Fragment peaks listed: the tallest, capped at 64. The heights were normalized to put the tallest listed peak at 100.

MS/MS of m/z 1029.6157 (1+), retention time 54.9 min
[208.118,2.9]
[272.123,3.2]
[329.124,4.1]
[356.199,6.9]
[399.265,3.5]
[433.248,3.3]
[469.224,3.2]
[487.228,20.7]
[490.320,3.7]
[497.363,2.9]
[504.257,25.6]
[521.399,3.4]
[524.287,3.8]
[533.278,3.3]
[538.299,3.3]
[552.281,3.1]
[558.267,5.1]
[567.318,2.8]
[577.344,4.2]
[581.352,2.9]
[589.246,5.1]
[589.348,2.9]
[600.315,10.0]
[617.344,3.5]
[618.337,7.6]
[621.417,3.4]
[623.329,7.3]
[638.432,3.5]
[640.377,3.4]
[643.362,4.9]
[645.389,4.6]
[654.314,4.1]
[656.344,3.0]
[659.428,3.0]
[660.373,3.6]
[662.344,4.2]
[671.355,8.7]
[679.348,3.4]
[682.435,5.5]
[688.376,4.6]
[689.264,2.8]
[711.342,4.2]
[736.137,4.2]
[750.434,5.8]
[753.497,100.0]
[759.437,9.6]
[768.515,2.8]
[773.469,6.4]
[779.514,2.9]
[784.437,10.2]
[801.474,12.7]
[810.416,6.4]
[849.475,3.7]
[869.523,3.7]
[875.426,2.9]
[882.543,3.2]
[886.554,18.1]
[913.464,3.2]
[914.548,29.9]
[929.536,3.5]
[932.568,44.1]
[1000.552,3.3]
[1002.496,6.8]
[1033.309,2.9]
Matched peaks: 753.50 y7 | 882.54 y8 +E | 504.26 b4 | 617.34 b5 +I | 688.38 b6 +A | 801.47 b7 +L | 914.55 b8 +L | 487.23 b4-17 | 600.32 b5-17 | 671.36 b6-17 | 784.44 b7-17 | 589.35 a5 | 773.47 a7 | 886.55 a8
Top candidate: FEARIALLP
Confidence: near certain
Not ruled out: none
PTMs: none
Formula: C49H80N12O12
Explained intensity: 51%
Bond coverage: 7 of 8
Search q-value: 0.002
Protein: NADH dehydrogenase [ubiquinone] 1 alpha subcomplex subunit 13 (NDUFA13, Q9P0J0)
Protein's organism: Homo sapiens
Neutral mass: 1028.608 Da

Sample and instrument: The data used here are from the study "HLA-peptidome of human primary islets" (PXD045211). The sample was obtained from Homo sapiens. The analysis was done without digesting the sample with a protease. Mass spectrometer: timsTOF SCP.